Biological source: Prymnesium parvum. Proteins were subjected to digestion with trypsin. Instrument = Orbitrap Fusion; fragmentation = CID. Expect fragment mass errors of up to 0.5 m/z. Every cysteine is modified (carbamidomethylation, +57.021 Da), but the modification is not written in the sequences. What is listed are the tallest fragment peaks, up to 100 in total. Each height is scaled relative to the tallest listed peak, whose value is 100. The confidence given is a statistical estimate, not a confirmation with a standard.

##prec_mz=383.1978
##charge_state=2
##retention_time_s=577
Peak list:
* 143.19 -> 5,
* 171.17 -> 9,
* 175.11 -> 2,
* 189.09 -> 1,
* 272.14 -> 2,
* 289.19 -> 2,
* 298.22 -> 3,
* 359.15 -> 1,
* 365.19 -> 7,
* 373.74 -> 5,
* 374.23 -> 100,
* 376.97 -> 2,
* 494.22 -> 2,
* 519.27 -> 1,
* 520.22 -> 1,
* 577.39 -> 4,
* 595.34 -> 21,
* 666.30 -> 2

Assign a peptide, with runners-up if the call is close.
VATSTMR
Estimated confidence: confident, 99%

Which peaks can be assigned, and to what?
143.19: a2
171.17: b2
175.11: y1
272.14: b3
298.22: y5^2
359.15: b4
374.23: precursor-18^2
494.22: y4
577.39: y5-18
595.34: y5
666.30: y6

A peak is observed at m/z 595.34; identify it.
You are looking at y5 at m/z 595.34, which corresponds to the last 5 residues (TSTMR), charge 1+.

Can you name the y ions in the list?
y1, y4, y5 and y6.